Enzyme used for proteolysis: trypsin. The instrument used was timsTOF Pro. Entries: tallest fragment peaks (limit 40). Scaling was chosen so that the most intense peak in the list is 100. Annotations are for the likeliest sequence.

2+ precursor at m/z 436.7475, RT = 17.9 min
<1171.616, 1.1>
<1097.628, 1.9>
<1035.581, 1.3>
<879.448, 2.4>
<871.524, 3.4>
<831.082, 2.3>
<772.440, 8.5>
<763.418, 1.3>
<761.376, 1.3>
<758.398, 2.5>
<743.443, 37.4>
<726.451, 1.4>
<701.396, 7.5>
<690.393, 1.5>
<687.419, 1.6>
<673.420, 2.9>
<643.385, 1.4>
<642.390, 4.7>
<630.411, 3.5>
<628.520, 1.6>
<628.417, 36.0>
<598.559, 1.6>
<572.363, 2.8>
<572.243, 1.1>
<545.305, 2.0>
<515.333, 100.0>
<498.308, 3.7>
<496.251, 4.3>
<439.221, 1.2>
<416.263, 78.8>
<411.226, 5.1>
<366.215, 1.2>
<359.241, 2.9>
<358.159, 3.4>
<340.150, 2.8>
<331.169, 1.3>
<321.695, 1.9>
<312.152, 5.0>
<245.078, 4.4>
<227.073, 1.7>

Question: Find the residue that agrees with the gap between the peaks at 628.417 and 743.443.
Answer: A residue mass of 115.027, that of aspartate (D), matches the observed gap of 115.026.

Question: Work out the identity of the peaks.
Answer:
  245.078 b2
  340.150 b3-H2O
  358.159 b3
  359.241 y3
  416.263 y4
  439.221 b4-H2O
  498.308 y5-NH3
  515.333 y5
  628.417 y6
  743.443 y7

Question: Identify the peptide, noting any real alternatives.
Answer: EDIVGIAR
P(correct): 99%

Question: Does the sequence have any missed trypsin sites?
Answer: No missed sites.

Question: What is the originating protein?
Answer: Signal peptidase complex catalytic subunit SEC11 (AM587_10014159, A0A0W8DF86), residues 161 to 168; the same sequence is also encoded elsewhere (other genes: 1).